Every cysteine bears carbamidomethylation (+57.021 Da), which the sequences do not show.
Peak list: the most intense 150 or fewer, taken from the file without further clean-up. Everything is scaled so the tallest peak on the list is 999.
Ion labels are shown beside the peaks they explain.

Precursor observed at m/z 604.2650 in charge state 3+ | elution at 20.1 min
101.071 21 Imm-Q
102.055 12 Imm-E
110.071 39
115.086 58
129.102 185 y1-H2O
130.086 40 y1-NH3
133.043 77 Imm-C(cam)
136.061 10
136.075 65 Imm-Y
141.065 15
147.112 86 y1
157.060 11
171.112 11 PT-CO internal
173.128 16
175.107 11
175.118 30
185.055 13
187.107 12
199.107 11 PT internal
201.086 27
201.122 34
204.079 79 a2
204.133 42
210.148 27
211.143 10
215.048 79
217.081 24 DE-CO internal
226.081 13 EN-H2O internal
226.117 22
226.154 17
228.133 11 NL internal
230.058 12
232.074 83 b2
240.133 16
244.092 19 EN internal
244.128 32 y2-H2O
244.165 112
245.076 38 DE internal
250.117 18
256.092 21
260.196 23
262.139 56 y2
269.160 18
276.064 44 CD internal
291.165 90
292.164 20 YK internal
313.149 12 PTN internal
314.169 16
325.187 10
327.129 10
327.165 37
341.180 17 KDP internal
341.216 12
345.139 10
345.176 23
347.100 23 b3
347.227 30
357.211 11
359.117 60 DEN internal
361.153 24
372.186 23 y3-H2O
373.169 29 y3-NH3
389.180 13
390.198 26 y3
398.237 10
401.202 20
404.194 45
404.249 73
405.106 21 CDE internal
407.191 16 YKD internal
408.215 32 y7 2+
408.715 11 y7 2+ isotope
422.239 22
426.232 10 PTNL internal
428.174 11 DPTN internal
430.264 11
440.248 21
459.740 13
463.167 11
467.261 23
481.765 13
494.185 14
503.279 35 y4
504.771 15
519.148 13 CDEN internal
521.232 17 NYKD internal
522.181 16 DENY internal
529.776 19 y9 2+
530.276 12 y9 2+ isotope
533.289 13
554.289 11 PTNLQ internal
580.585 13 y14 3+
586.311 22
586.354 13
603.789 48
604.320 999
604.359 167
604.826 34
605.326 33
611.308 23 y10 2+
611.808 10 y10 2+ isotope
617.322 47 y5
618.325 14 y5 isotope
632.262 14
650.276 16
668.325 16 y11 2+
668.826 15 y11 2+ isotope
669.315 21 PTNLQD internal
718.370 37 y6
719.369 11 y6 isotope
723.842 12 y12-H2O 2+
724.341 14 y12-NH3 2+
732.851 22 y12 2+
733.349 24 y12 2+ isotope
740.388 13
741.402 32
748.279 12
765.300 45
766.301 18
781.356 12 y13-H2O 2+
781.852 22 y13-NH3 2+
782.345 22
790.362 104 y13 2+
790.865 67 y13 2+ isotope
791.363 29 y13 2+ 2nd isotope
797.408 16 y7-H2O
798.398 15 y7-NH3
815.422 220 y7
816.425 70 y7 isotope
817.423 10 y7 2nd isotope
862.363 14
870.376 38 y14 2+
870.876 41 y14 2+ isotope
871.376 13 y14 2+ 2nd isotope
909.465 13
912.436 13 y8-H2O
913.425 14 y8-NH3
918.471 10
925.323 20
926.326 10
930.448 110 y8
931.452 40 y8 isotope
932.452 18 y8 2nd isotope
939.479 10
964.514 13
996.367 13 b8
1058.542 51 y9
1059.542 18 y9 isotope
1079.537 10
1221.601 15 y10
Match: ACDENYKDPTNLQDK (very strong)
Modifications: only the fixed ones; Chemical formula: C74H115N21O30S; Matched intensity: 47%; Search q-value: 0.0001; Protein match: Spectrin alpha chain, non-erythrocytic 1-like (LOC116308157, A0A6P8J9G7); Observed mass: 1809.773 Da; Residues the ladder does not order: none

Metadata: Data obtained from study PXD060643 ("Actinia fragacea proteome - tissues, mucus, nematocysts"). The specimen is from Actinia fragacea. The sample: extract: SDT buffer protein extract, trypsin digest. Proteolysis: trypsin. Measured on Q Exactive HF (HCD).